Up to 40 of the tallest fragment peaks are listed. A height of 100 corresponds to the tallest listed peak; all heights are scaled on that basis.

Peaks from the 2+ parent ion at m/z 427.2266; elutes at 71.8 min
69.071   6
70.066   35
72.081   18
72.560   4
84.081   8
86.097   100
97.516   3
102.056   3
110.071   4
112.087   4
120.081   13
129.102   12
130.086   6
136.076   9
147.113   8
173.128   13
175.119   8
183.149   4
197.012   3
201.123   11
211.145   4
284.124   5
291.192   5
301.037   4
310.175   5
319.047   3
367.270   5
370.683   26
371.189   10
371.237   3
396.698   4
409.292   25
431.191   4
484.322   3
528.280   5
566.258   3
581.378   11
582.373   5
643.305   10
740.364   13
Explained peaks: {"imm P": 70.066, "imm K-17": 84.081, "imm L/I": 86.097, "imm F": 120.081, "y1-18": 129.102, "y1-17": 130.086, "imm Y": 136.076, "y1": 147.113, "a2": 183.149, "b2": 211.145, "internal PDA": 284.124, "y2": 310.175, "y6^2": 370.683, "internal PDAF": 431.191, "y4": 528.280, "y5": 643.305, "y6": 740.364}
Best match: IPDAFYK - 99%
Chemical formula: C42H60N8O11
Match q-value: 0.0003
Observed mass: 852.439 Da
Order not shown by the fragments: A4-F5

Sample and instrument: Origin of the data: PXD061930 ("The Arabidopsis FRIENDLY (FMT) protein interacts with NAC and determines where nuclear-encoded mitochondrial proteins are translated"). The sample material stems from Arabidopsis thaliana. The digest was prepared with trypsin. Acquisition was done on Q Exactive Plus.